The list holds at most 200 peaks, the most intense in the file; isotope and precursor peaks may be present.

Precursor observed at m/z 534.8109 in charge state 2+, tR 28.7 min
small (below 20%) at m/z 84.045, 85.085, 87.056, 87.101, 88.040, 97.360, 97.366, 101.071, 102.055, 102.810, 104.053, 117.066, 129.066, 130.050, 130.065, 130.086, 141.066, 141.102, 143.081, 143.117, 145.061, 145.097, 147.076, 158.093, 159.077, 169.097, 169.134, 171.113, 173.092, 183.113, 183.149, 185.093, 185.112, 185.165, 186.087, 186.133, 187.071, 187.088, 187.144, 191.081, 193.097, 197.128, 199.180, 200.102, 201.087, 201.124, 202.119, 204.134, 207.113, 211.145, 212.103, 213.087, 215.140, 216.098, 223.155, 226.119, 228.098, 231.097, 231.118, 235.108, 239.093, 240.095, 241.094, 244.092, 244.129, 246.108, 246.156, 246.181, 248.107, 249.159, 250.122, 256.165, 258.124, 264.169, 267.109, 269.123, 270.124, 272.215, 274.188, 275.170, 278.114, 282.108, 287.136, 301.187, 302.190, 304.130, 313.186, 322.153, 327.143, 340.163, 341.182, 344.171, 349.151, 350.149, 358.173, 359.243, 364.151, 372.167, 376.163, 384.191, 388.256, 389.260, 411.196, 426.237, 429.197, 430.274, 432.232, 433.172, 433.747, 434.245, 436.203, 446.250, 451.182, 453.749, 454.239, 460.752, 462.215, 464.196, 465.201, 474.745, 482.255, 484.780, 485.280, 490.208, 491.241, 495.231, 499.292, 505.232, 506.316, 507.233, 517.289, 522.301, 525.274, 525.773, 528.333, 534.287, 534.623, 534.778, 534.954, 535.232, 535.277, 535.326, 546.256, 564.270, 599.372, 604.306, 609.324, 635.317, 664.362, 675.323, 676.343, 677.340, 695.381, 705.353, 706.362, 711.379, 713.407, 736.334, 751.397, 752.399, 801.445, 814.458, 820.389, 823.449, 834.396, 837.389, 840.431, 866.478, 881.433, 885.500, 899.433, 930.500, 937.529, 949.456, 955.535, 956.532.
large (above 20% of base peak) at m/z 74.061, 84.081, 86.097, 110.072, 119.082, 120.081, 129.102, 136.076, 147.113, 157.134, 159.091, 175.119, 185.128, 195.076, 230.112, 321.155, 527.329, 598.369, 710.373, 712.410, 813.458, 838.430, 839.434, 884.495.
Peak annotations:
175.12 → y1 +R
246.16 → y2 +A
359.24 → y3 +L
430.27 → y4 +A
527.33 → y5 +P
264.17 → y5 2+
598.37 → y6 +A
712.41 → y7 +N
813.46 → y8 +T
884.50 → y9 +A
955.54 → y10 +A
185.13 → b2 +LA
256.17 → b3 +A
158.09 → y1-NH3
695.38 → y7-NH3
866.48 → y9-H2O
433.75 → y9-H2O 2+
937.53 → y10-H2O
157.13 → a2
226.12 → internal AAT-H2O
244.13 → internal AAT
269.12 → internal ATN-H2O
287.14 → internal ATN
358.17 → internal AATN
384.19 → internal TNAP
74.06 → T immonium
86.10 → L/I immonium
87.06 → N immonium
87.10 → L/I immonium M+1
186.13 → b2 M+1
434.25 → y9-H2O 2+ M+1
528.33 → y5 M+1
599.37 → y6 M+1
713.41 → y7 M+1
814.46 → y8 M+1
885.50 → y9 M+1
956.53 → y10 M+1
Possible sequences:
- LAATNAPALAR 0.99
Formula: C46H81N15O14
Precursor mass error: -1.4 ppm
Explained intensity: 32%
Bond coverage: 10 of 10
Organism: Paracoccus denitrificans
Probably mixed in: TQSSFELAGK [z=2] - y1 147.11, y2 204.13, b2 230.11, y3 275.17, y4 388.26, y6 664.36, y7 751.40, y8 838.43

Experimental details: The sample was obtained from Paracoccus denitrificans SD1. The sample: material: cells. Protein cleavage by trypsin. For these measurements the instrument was Orbitrap Exploris 480 and fragmentation was done by HCD.